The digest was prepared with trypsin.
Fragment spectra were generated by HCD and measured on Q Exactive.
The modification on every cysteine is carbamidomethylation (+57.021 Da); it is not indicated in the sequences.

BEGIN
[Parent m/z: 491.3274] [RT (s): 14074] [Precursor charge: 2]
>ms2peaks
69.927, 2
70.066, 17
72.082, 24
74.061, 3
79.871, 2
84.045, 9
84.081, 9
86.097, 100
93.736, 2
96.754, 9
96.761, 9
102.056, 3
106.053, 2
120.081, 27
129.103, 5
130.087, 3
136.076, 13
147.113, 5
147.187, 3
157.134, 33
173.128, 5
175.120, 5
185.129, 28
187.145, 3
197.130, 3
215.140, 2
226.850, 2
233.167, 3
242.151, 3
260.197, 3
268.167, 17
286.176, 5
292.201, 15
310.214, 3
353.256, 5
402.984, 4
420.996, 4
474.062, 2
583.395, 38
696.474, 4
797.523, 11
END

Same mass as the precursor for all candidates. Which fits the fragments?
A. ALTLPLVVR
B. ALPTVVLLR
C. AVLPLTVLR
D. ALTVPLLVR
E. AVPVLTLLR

The peptide is ALTLPLVVR (A).

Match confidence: fairly high, 95%
Ion assignments: immonium P = 70.066 | immonium V = 72.082 | immonium T = 74.061 | immonium L/I = 86.097 | a2 = 157.134 | y1 = 175.120 | b2 = 185.129 | int. LT-CO = 187.145 | int. LT-H2O = 197.130 | int. LT = 215.140 | b3-H2O = 268.167 | b3 = 286.176 | y5++ = 292.201 | int. PLV = 310.214 | y5 = 583.395 | y6 = 696.474 | y7 = 797.523